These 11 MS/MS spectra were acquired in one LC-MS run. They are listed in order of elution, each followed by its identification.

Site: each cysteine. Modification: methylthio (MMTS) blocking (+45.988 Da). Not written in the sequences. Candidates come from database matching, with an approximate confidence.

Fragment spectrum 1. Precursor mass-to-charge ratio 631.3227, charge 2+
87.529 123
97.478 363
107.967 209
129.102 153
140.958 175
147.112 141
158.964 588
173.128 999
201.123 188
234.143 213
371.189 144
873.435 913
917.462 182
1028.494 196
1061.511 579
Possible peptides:
1) SLSTPQREESK (0.90)
Formula: C51H88N16O21
Source protein: Arrestin-related trafficking adapter 3 (ALY2, P47029)
Species: Saccharomyces cerevisiae
Order taken from the database: S1-L2, S3-T4, P5-E9
Peak labels: 129.102 (y1-H2O), 147.112 (y1), 173.128 (a2), 201.123 (b2), 234.143 (y2), 371.189 (b4-H2O), 873.435 (y7), 1028.494 (b9), 1061.511 (y9)

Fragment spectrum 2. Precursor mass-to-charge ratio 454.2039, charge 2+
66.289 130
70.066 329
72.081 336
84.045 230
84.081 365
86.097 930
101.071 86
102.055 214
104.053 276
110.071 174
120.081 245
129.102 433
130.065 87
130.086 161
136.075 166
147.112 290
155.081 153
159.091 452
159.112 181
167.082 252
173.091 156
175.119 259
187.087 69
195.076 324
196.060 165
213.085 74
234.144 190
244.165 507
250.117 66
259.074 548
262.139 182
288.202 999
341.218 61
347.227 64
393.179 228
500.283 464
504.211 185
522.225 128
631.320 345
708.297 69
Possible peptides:
1) EM(ox)MPDIR (0.99)
Formula: C36H62N10O13S2
Source protein: Nuclear cap-binding protein complex subunit 1 (STO1, P34160)
Species: Saccharomyces cerevisiae
Order taken from the database: E1-M2, P4-D5
Peak labels: 70.066 (immonium P), 84.045 (immonium E-H2O), 86.097 (immonium L/I), 102.055 (a1), 104.053 (immonium M), 175.119 (y1), 213.085 (b2-CH4SO), 259.074 (b2-H2O), 288.202 (y2), 500.283 (y4), 631.320 (y5)

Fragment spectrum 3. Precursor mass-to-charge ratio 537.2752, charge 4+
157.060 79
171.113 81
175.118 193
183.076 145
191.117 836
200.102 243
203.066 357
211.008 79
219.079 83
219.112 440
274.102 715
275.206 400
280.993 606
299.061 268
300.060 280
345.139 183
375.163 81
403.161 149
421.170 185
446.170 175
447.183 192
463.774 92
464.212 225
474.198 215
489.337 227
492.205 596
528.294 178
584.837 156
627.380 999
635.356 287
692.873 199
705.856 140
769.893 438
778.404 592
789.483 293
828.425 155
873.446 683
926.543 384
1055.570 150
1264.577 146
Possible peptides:
1) FASDAVGNDTLEHGKDTIKK (0.99)
Formula: C92H148N26O33
Source protein: NAD-specific glutamate dehydrogenase (GDH2, P33327)
Species: Saccharomyces cerevisiae
Order taken from the database: F1-A2, S3-D4, G7-N8, G14-D16, T17-I18
Peak labels: 171.113 (internal-AV), 191.117 (a2), 203.066 (internal-SD), 219.112 (b2), 274.102 (internal-ASD), 275.206 (y2), 345.139 (internal-ASDA), 403.161 (b4-H2O), 421.170 (b4), 463.774 (y8++), 464.212 (a5), 474.198 (b5-H2O), 489.337 (y4), 492.205 (b5), 528.294 (y9++), 584.837 (y10++), 635.356 (y11++), 692.873 (y12++), 769.893 (y14-NH3++), 778.404 (y14++), 789.483 (y7), 926.543 (y8), 1055.570 (y9)

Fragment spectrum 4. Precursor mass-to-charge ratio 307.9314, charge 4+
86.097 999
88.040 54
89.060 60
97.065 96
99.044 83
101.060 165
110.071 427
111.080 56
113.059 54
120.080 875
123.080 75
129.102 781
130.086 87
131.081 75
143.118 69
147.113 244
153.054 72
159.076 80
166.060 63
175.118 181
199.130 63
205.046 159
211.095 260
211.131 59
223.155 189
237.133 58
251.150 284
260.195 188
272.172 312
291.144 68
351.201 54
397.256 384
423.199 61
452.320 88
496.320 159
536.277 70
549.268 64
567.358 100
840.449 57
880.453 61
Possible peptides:
1) LKFGTDAVHLK (0.99)
Formula: C57H93N15O15
Source protein: Protein-lysine N-methyltransferase EFM1 (EFM1, P38732)
Species: Saccharomyces cerevisiae
Order taken from the database: L1-F3, G4-D6
Peak labels: 86.097 (immonium L/I), 88.040 (immonium D), 110.071 (immonium H), 120.080 (immonium F), 129.102 (y1-H2O), 130.086 (y1-NH3), 131.081 (internal-GT-CO), 147.113 (y1), 159.076 (internal-GT), 199.130 (y3++), 223.155 (internal-HL-CO), 237.133 (internal-VH), 251.150 (internal-HL), 260.195 (y2), 397.256 (y3), 423.199 (internal-DAVH), 496.320 (y4), 567.358 (y5), 840.449 (y8)

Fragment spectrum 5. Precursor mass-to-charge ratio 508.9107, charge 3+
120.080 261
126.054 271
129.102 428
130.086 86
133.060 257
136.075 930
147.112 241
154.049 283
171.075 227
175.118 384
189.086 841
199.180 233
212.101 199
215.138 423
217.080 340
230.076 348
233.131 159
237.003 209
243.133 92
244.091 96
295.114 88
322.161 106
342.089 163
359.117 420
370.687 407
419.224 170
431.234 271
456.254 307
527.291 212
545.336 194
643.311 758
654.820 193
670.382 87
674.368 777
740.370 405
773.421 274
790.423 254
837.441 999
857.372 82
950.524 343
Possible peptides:
1) SEDNEIYEELKR (0.90)
Formula: C64H101N17O26
Source protein: Protein NSG2 (NSG2, P53898)
Species: Saccharomyces cerevisiae
Order taken from the database: S1-E2, D3-E5, Y7-E8, E9-K11
Peak labels: 136.075 (immonium Y), 175.118 (y1), 189.086 (a2), 217.080 (b2), 359.117 (internal-EDN), 419.224 (y6++), 545.336 (y4), 654.820 (y10++), 837.441 (y6), 950.524 (y7)

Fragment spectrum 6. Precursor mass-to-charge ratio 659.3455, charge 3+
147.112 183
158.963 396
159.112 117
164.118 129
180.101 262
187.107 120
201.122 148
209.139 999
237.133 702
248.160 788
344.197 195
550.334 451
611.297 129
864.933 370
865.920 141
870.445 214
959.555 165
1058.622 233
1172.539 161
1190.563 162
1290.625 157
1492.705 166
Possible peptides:
1) HVSILHVEQELRGDDTK (0.90)
Formula: C84H138N26O29
Source protein: Protein GCN20 (GCN20, P43535)
Species: Saccharomyces cerevisiae
Order taken from the database: H1-V2, S3-L5, E8-D15
Peak labels: 147.112 (y1), 159.112 (internal-VS-CO), 187.107 (internal-VS), 201.122 (internal-SI), 209.139 (a2), 237.133 (b2), 248.160 (y2), 344.197 (b6++), 550.334 (b5), 864.933 (b15++), 870.445 (y15++), 1172.539 (y10-H2O), 1190.563 (y10)

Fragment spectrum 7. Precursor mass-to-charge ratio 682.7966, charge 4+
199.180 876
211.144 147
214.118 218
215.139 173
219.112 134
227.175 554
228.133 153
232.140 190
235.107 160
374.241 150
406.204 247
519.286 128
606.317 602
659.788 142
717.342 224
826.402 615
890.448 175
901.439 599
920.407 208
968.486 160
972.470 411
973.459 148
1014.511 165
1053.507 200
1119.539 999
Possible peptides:
1) NVEDGLNM(ox)FDGSDHQYFHSISSGR (0.90)
Formula: C115H166N34O42S
Source protein: 1,4-alpha-glucan-branching enzyme (GLC3, P32775)
Species: Saccharomyces cerevisiae
Order taken from the database: N1-V2, E3-M8, F9-S12, D13-Q15, F17-H18, G23-R24
Peak labels: 214.118 (b2), 232.140 (y2), 406.204 (y4), 519.286 (y5), 606.317 (y6), 717.342 (y12++), 890.448 (y8), 920.407 (y16++), 1053.507 (y9)

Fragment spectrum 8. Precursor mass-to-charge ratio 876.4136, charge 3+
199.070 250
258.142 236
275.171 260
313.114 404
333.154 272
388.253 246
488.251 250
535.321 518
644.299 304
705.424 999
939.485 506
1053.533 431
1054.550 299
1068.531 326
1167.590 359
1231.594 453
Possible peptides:
1) FANESLYSNEQLYESM(ox)GLFLQK (0.90)
Formula: C118H175N27O39S
Source protein: Squalene synthase ERG9 (ERG9, P29704)
Species: Saccharomyces cerevisiae
Order taken from the database: F1-N3, E4-L12, S15-M16, G17-L18, Q21-K22
Peak labels: 258.142 (y2-NH3), 275.171 (y2), 333.154 (b3), 388.253 (y3), 535.321 (y4), 644.299 (b6-H2O), 705.424 (y6), 939.485 (y8), 1068.531 (y9), 1167.590 (y10-CH4SO), 1231.594 (y10)

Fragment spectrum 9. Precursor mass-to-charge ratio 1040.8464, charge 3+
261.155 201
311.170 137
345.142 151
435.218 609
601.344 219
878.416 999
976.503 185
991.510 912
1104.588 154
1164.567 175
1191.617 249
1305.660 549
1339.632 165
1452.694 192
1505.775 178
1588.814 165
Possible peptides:
1) RPFSIGGFNTSSSNYSLNSILSQEVSSNK (0.90)
Formula: C134H210N38O48
Source protein: GTPase-activating protein BEM2/IPL2 (BEM2, P39960)
Species: Saccharomyces cerevisiae
Order taken from the database: R1-I5, G6-N9, T10-S11, S12-N14, S16-L17, S22-V25, N28-K29
Peak labels: 261.155 (y2), 345.142 (internal-SQE), 435.218 (y4), 601.344 (b5), 878.416 (y8), 976.503 (b9), 991.510 (y9), 1104.588 (y10), 1164.567 (b11), 1191.617 (y11), 1305.660 (y12), 1452.694 (b14), 1505.775 (y14)

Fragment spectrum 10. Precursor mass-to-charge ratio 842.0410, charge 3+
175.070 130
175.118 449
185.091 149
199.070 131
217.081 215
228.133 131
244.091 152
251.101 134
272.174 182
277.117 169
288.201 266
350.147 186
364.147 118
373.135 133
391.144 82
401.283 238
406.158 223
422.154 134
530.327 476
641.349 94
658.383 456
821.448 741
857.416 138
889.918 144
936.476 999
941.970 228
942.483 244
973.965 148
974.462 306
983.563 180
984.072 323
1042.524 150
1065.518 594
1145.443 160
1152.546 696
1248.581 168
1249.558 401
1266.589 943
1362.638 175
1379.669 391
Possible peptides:
1) SSSEFEEYWLNSEDYQELLR (0.99)
Formula: C112H158N26O41
Source protein: ATP-dependent permease PDR12 (PDR12, Q02785)
Species: Saccharomyces cerevisiae
Order taken from the database: S3-E4, F5-W9
Peak labels: 175.070 (b2), 175.118 (y1), 199.070 (internal-SE-H2O), 217.081 (internal-SE), 228.133 (internal-LN), 244.091 (b3-H2O), 277.117 (internal-EF), 288.201 (y2), 350.147 (internal-YW), 364.147 (internal-SEF), 373.135 (b4-H2O), 391.144 (b4), 401.283 (y3), 406.158 (internal-EFE), 422.154 (internal-EEY), 530.327 (y4), 658.383 (y5), 821.448 (y6), 936.476 (y7), 1065.518 (y8), 1145.443 (b9), 1152.546 (y9), 1248.581 (y10-H2O), 1249.558 (y10-NH3), 1266.589 (y10), 1362.638 (y11-NH3), 1379.669 (y11)

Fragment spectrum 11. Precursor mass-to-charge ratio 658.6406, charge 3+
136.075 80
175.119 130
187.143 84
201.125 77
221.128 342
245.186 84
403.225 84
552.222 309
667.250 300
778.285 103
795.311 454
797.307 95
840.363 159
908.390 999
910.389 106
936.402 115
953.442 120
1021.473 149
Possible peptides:
1) TFDQYANLILQDCVER (0.99)
Formula: C85H132N22O28S2
Source protein: LSM1-LSM7 complex subunit LSM1 (LSM1, P47017)
Species: Saccharomyces cerevisiae
Order taken from the database: T1-N7, V14-E15
Peak labels: 136.075 (immonium Y), 175.119 (y1), 221.128 (a2), 403.225 (y3), 552.222 (y4), 667.250 (y5), 778.285 (y6-NH3), 795.311 (y6), 840.363 (b7), 908.390 (y7), 936.402 (b8-NH3), 953.442 (b8), 1021.473 (y8)

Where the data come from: Origin (species): Saccharomyces cerevisiae. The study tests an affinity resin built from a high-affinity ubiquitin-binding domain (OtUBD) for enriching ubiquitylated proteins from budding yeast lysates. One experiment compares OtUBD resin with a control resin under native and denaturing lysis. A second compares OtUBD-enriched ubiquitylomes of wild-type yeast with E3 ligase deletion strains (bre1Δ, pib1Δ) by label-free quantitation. The enzyme used for digestion was trypsin. Measurements were performed with Q Exactive as the instrument.